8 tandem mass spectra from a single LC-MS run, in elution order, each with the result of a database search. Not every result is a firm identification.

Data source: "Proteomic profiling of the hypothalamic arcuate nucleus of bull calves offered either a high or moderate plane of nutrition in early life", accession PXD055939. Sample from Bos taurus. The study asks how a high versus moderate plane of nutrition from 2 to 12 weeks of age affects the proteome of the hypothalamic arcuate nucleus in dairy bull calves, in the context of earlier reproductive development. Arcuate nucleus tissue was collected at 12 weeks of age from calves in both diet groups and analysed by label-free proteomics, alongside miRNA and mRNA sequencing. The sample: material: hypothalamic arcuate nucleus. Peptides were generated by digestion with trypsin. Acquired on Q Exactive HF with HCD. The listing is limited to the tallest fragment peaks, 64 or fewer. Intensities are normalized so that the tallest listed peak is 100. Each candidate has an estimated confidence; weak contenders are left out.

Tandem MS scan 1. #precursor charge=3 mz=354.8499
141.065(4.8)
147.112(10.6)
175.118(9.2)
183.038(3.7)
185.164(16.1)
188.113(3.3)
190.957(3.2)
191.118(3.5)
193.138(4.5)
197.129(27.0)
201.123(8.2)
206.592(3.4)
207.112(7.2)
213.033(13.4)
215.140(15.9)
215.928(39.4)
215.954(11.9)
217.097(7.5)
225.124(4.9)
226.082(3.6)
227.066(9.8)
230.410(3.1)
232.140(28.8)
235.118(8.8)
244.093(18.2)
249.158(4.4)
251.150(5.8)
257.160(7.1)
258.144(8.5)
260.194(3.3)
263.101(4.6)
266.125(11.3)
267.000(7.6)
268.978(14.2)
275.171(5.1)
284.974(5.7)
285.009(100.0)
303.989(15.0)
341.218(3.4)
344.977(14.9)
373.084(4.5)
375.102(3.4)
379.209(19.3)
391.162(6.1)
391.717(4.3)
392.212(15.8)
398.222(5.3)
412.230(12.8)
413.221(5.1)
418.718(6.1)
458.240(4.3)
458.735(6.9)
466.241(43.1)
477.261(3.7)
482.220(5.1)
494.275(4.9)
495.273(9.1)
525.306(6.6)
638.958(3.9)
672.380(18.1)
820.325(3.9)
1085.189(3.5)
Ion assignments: 147.112: y1, 257.160: y2-H2O, 258.144: y2-NH3, 263.101: b2, 275.171: y2, 391.162: b3, 392.212: y6-NH3 2+, 412.230: y3, 458.240: y7 2+, 525.306: y4, 672.380: y5
Assignment: FDQFLHQK
Estimated confidence: 90%
Precursor error: -1.5 ppm | Precursor neutral mass: 1061.528 Da

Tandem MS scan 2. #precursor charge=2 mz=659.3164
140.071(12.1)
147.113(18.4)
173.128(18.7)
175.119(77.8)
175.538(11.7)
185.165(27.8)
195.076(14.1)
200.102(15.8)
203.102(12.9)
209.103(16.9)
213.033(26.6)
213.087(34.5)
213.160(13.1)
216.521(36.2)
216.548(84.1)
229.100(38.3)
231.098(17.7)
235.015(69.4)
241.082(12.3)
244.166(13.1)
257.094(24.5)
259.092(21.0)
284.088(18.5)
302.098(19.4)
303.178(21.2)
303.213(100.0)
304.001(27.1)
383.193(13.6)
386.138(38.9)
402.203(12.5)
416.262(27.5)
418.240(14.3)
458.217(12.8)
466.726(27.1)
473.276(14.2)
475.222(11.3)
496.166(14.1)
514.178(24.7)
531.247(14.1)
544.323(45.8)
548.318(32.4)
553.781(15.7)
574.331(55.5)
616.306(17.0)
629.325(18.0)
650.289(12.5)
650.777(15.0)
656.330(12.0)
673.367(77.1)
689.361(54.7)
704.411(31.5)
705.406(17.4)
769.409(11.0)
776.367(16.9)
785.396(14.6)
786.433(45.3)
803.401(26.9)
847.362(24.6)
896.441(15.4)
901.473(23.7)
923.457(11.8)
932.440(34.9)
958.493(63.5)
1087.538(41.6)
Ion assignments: 175.119: y1, 203.102: a2, 213.087: b2-H2O, 231.098: b2, 284.088: EGD-H2O internal, 302.098: EGD internal, 303.178: y2, 416.262: y3, 514.178: b5-H2O, 544.323: y4, 656.330: y5-NH3, 673.367: y5, 901.473: y7, 958.493: y8, 1087.538: y9
Assignment: ETEGDLEQLQR
Estimated confidence: 99%
Precursor error: -2.0 ppm | Precursor neutral mass: 1316.618 Da

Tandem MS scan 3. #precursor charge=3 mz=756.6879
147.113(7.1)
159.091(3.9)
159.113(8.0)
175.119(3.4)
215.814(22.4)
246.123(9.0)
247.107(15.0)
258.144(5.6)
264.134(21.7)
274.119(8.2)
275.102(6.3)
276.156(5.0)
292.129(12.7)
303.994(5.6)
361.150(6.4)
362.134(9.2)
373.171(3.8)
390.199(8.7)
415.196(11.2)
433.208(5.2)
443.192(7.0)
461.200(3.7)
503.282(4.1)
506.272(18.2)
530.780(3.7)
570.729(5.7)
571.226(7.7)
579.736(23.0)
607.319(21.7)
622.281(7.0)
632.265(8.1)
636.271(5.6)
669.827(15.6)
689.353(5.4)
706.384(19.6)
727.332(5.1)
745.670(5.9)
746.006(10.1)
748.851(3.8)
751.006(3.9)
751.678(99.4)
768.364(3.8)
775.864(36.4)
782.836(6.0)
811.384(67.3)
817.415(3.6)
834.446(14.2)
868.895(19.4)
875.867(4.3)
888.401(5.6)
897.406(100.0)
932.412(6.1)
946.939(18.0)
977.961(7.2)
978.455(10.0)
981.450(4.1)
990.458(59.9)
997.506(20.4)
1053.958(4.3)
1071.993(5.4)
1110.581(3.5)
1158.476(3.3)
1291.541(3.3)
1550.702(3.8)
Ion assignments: 175.119: y1, 506.272: y4, 570.729: b10-H2O 2+, 571.226: b10-NH3 2+, 579.736: b10 2+, 607.319: y5, 636.271: b11 2+, 689.353: y6-NH3, 706.384: y6, 751.006: precursor-NH3 3+, 817.415: y7-NH3, 834.446: y7, 997.506: y8, 1110.581: y9, 1158.476: b10
Assignment: C[Carbamidomethyl]PNSYVHANDIYQVTPAYR
Estimated confidence: 90%
Precursor error: -0.5 ppm | Precursor neutral mass: 2267.042 Da

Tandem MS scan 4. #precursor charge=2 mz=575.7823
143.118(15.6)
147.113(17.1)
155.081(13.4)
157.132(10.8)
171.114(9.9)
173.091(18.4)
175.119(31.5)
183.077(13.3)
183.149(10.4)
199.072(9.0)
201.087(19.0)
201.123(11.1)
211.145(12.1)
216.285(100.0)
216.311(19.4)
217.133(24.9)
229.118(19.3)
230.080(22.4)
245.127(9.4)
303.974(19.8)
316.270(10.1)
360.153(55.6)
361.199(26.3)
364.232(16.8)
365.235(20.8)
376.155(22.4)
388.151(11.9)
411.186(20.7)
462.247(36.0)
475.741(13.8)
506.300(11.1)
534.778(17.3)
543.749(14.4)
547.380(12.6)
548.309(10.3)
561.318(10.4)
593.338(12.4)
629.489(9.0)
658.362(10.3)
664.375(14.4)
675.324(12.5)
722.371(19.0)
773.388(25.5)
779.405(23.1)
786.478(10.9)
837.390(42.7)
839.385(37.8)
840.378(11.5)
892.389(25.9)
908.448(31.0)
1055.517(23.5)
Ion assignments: 173.091: a2, 175.119: y1, 183.077: b2-H2O, 201.087: b2, 361.199: y2, 376.155: LDM[Oxidation] internal, 411.186: b4-H2O, 462.247: y3, 475.741: y7 2+, 722.371: y5, 773.388: y6-CH4SO, 837.390: y6
Assignment: EALDM[Oxidation]LTWR
Estimated confidence: 99%
Precursor error: +1.0 ppm | Precursor neutral mass: 1149.550 Da

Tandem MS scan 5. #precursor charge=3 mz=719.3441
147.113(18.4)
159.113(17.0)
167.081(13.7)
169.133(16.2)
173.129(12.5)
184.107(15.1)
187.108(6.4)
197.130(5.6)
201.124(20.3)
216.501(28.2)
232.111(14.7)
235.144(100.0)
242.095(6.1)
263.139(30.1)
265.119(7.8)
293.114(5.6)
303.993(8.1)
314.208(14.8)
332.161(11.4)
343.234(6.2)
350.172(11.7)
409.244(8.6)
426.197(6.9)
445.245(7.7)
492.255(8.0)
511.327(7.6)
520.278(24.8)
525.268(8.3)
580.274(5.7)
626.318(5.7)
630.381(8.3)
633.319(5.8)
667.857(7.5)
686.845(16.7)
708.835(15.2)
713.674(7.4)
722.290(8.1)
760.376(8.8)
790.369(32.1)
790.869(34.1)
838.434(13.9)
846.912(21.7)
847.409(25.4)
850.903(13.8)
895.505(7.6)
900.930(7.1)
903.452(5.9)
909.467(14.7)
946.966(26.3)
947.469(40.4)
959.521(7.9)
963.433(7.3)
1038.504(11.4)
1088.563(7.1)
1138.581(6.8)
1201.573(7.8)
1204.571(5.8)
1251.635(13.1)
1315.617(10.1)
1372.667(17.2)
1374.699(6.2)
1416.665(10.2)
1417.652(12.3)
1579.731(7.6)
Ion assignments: 147.113: y1, 232.111: a2, 242.095: b2-H2O, 686.845: y11 2+, 713.674: precursor-NH3 3+, 722.290: y5, 850.903: y15 2+, 963.433: y7, 1204.571: y9, 1372.667: y11
Assignment: QMPVGGDVPALQLQYDHC[Carbamidomethyl]K
Estimated confidence: 90%
Precursor error: -4.0 ppm | Precursor neutral mass: 2155.010 Da
Another precursor seems to contribute: YVSLIYTNYEAGKEDYVK (3+, m/z 719.03): 263.139: b2, 350.172: b3, 409.244: y3, 838.434: y7, 909.467: y8, 1038.504: y9, 1201.573: y10, 1315.617: y11, 1416.665: y12, 1579.731: y13

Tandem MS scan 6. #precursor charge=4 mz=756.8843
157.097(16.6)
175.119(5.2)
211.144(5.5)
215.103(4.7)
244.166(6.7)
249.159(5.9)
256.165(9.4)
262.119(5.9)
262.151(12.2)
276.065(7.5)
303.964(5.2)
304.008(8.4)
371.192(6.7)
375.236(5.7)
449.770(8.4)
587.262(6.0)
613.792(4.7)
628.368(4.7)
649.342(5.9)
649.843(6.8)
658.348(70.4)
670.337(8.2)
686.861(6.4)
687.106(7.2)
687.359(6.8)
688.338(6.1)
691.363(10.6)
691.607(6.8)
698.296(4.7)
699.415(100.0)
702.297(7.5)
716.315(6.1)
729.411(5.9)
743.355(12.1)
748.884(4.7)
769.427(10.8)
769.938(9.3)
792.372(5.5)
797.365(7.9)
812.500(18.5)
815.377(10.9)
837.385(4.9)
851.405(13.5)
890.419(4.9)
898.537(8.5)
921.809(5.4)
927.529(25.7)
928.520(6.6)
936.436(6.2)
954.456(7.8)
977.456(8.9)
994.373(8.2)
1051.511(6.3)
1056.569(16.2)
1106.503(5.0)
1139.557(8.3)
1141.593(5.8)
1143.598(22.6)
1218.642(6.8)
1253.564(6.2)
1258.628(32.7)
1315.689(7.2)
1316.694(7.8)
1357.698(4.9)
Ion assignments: 449.770: y9 2+, 691.363: y25 4+, 769.427: y15 2+, 851.405: b23 3+, 898.537: y9
Assignment: FDPYEHEALFHTPVEGKEPGTVALVNK
Estimated confidence: 60%
Precursor neutral mass: 3023.508 Da

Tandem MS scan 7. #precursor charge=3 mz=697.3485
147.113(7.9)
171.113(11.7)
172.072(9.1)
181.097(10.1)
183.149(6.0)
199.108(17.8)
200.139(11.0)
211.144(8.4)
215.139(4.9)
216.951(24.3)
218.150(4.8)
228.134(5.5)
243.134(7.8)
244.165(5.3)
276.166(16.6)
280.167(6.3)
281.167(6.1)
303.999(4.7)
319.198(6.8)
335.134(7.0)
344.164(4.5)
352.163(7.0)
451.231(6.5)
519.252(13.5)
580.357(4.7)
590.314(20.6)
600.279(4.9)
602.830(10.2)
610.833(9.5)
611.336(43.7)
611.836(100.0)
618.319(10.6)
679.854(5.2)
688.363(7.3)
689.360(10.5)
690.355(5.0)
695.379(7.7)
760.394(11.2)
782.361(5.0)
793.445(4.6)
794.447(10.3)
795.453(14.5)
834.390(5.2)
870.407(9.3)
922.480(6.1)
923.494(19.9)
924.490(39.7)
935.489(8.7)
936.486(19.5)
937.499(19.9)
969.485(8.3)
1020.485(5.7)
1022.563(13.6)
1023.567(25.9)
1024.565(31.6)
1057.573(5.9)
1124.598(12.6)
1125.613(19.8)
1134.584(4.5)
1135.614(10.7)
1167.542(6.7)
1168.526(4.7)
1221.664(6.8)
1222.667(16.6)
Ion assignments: 215.139: a2, 243.134: b2, 276.166: y2, 519.252: y5, 600.279: b11-H2O 2+, 618.319: y6, 689.360: y7, 760.394: y8, 1057.573: y11
Assignment: IETDHWPGPPSLAAVGADTR
Estimated confidence: 90%
Precursor error: +0.4 ppm | Precursor neutral mass: 2089.024 Da

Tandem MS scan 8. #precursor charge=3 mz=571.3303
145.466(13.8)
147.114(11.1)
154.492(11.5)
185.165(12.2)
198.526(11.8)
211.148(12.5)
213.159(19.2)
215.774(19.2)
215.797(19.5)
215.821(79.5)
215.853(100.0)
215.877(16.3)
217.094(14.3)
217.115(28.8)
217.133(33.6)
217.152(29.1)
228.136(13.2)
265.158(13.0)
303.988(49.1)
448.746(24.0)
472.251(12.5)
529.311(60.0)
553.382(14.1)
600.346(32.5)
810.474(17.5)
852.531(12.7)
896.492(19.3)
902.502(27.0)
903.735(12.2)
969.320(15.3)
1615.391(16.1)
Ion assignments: 185.165: a2, 213.159: b2, 265.158: y5 2+, 529.311: y5, 600.346: y6, 810.474: y8, 902.502: b8
Assignment: VLIQVGYEPLAPTVGR
Estimated confidence: 90%
Precursor error: +1.3 ppm | Precursor neutral mass: 1710.969 Da